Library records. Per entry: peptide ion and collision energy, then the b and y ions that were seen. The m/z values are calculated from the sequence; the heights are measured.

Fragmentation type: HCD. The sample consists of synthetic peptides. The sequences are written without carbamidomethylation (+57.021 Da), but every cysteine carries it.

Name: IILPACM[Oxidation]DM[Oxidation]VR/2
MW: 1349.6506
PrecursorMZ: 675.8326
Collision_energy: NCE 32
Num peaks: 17
175.119 4 y1
227.175 80 b2
274.187 1 y2
340.259 6 b3
421.223 4 y3
422.162 4 y6++
457.680 2 y7++
506.206 100 y8++
536.250 2 y4
562.748 30 y9++
619.291 2 y10++
683.285 3 y5
843.316 11 y6
914.353 12 y7
1011.406 56 y8
1124.490 11 y9
1237.574 1 y10

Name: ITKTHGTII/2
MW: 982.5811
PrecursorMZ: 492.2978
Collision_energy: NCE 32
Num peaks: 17
132.102 40 y1
215.139 47 b2
245.186 32 y2
319.685 8 b6++
370.208 63 b7++
385.232 8 y7++
426.751 23 b8++
435.756 30 y8++
444.282 4 b4
540.314 27 y5
581.341 11 b5
638.362 45 b6
641.362 20 y6
739.410 100 b7
769.457 69 y7
852.494 36 b8
870.504 93 y8

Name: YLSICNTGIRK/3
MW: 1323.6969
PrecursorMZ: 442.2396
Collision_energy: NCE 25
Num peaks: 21
147.113 1 y1
237.163 1 y4++
277.155 10 b2
287.687 1 y5++
303.214 2 y2
344.709 1 y6++
364.187 1 b3
416.298 1 y3
424.724 19 y7++
473.319 5 y4
477.271 1 b4
481.266 8 y8++
524.782 100 y9++
574.367 3 y5
581.324 23 y10++
637.301 1 b5
688.410 5 y6
751.344 1 b6
848.441 10 y7
961.525 1 y8
1048.557 1 y9

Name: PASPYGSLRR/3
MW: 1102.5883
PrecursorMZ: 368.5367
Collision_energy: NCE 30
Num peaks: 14
169.097 23 b2
175.119 28 y1
256.129 7 b3
266.172 1 y4++
294.682 4 y5++
353.182 1 b4
376.214 9 y6++
424.741 90 y7++
468.257 89 y8++
503.775 100 y9++
531.336 1 y4
588.358 8 y5
751.421 7 y6
848.474 4 y7

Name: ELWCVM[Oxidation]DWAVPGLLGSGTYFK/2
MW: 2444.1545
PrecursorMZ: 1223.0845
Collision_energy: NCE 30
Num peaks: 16
294.181 2 y2
429.213 3 b3
558.292 2 y4
589.244 2 b4
615.314 6 y5
688.312 2 b5
702.346 2 y6
759.367 16 y7
872.451 9 y8
950.375 2 b7
1042.557 2 y10
1139.609 100 y11
1207.491 5 b9
1238.678 13 y12
1309.715 11 y13
1495.794 2 y14

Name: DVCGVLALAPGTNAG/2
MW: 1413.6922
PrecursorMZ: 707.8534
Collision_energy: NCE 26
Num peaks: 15
147.076 4 y2
215.103 4 b2
261.119 8 y3
375.133 5 b3
432.155 12 b4
516.241 100 y6
531.223 16 b5
587.278 46 y7
644.307 10 b6
700.362 5 y8
715.344 22 b7
771.400 3 y9
828.428 17 b8
884.484 5 y10
899.466 14 b9

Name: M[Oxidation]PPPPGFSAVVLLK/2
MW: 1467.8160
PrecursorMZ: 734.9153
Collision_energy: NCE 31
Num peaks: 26
147.113 12 y1
245.095 12 b2
260.197 12 y2
342.148 12 b3
373.281 7 y3
439.201 2 b4
472.349 4 y4
515.818 22 y10++
564.345 100 y11++
571.418 2 y5
612.871 96 y12++
642.455 2 y6
661.398 19 y13++
729.487 3 y7
740.344 1 b7
827.376 1 b8
876.555 2 y8
898.413 4 b9
933.577 5 y9
997.481 4 b10
1030.630 30 y10
1096.550 3 b11
1127.682 31 y11
1209.634 1 b12
1224.735 47 y12
1321.788 3 y13

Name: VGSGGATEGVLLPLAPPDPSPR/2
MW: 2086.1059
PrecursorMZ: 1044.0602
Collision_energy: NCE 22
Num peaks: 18
272.172 3 y2
429.209 3 b6
456.257 28 y4
659.299 10 b8
716.321 3 b9
765.389 98 y7
815.389 23 b10
836.426 11 y8
928.473 21 b11
994.526 3 y21++
1041.557 60 b12
1046.563 100 y10
1159.647 21 y11
1251.694 6 b14
1272.731 21 y12
1322.731 34 b15
1428.821 10 y14
1631.864 4 b18

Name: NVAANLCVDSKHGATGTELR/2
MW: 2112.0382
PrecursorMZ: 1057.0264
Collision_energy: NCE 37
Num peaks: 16
175.119 27 y1
214.119 69 b2
285.156 65 b3
288.203 27 y2
356.193 18 b4
575.315 18 y5
583.320 23 b6
765.870 17 y14++
804.421 81 y8
941.480 100 y9
950.471 26 y18++
1156.607 62 y11
1271.634 52 y12
1370.702 31 y13
1530.733 51 y14
1757.860 25 y16

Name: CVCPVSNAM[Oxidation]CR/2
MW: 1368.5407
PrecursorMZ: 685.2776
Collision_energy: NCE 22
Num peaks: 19
175.119 2 y1
260.106 44 b2
335.150 3 y2
420.137 75 b3
475.713 6 y8++
482.185 4 y3
517.190 1 b4
553.222 5 y4
555.728 78 y9++
616.258 13 b5
667.265 8 y5
703.290 2 b6
754.297 24 y6
817.333 2 b7
853.365 3 y7
888.370 1 b8
950.418 100 y8
1035.406 2 b9
1110.449 46 y9